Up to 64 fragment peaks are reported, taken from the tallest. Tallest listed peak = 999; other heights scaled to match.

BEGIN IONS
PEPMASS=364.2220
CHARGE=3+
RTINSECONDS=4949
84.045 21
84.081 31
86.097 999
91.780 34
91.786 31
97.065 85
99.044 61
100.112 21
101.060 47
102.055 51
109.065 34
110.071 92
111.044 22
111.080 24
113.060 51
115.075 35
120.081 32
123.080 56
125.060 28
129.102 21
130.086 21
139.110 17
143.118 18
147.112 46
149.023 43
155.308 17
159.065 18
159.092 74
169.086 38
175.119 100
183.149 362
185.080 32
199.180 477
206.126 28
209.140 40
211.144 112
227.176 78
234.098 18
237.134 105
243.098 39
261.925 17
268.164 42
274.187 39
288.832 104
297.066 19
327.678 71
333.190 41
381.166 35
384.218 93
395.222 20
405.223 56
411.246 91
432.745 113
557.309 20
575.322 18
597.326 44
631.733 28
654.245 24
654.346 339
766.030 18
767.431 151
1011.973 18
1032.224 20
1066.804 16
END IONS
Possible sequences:
1. LIPLGWHVR (near certain, 99%)
Mods: none | Formula: C53H83N15O10 | Theoretical neutral mass: 1089.6447 Da | Error: -0.5 ppm | Explained intensity: 73% | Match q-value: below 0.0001 | Protein match: Retinoschisin (Rs1, Q9Z1L4) | Protein positions: 201-209 | Protein's organism: Mus musculus | Observed mass: 1089.644 Da | Residues the ladder does not order: none
Identified fragments:
Imm-L/I: 86.097
Imm-H: 110.071
Imm-W: 159.092
y1: 175.119
internal IP-CO: 183.149
a2: 199.180
y3(2+): 206.126
internal HV-CO: 209.140
internal IP: 211.144
b2: 227.176
internal HV: 237.134
internal PLG: 268.164
y2: 274.187
y7(3+): 288.832
y5(2+): 327.678
internal GWH: 381.166
y6(2+): 384.218
y3: 411.246
y7(2+): 432.745
y4: 597.326
y5: 654.346
y6: 767.431

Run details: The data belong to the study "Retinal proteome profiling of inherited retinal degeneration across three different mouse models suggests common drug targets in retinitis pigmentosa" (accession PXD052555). Derived from Mus musculus. Conditions of this sample: material: retina; genotype: wild type; health: healthy; time: postnatal day 38; setting: dark rearing to postnatal day 28, then cyclic light rearing for 9 days; sex: female. Proteolysis was carried out with trypsin. Spectra were acquired by HCD fragmentation; the instrument was Q Exactive.